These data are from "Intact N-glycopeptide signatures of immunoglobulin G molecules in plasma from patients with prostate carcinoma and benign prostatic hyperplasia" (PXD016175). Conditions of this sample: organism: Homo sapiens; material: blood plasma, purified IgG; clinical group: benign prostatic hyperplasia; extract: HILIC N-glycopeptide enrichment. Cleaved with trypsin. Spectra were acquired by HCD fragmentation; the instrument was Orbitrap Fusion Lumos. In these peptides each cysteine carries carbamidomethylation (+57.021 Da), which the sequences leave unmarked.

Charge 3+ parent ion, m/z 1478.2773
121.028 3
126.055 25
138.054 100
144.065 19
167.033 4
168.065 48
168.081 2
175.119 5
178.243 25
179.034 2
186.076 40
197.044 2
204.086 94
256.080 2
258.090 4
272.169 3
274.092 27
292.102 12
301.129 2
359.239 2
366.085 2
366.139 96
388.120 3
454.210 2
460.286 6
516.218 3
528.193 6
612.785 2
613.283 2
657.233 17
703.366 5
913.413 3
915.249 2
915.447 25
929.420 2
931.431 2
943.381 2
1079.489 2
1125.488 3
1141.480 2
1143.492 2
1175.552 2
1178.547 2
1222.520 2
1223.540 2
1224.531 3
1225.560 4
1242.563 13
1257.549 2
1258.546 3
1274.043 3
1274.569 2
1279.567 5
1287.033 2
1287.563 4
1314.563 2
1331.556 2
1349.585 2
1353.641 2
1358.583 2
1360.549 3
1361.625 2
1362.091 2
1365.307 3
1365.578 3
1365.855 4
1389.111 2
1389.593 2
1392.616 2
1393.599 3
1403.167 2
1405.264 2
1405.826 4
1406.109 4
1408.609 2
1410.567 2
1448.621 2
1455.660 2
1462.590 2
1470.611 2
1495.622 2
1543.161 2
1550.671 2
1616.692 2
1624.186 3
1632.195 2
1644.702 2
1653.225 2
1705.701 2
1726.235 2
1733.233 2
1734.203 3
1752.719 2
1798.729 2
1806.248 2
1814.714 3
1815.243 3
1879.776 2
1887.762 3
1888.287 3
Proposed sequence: GLTFQQN[Glycan:HexNAc4Hex6NeuAc1]ASSM[Oxidation]CVPDQDTAIR via the M+2 peak
Estimated probability: 90%
Mods: an N-glycan of composition HexNAc4Hex6NeuAc1 on N7 and oxidation on M11 | Calculated monoisotopic mass: 4429.7929 Da | Explained intensity: 68% | Bonds covered: 7 of 20 | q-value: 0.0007
Assignments: 138.05 HexNAc fragment oxonium | 144.07 HexNAc fragment oxonium | 168.07 HexNAc-2H2O oxonium | 175.12 y1 | 186.08 HexNAc-H2O oxonium | 204.09 HexNAc oxonium | 274.09 NeuAc-H2O oxonium | 292.10 NeuAc oxonium | 359.24 y3 | 366.14 HexHexNAc oxonium | 460.29 y4 | 528.19 Hex2HexNAc oxonium | 657.23 HexHexNAcNeuAc oxonium | 703.37 y6 | 915.45 y8 | 1279.57 Y1++ | 1408.61 y12 | 1495.62 y13 | 1543.16 Y4++ | 1624.19 Y5++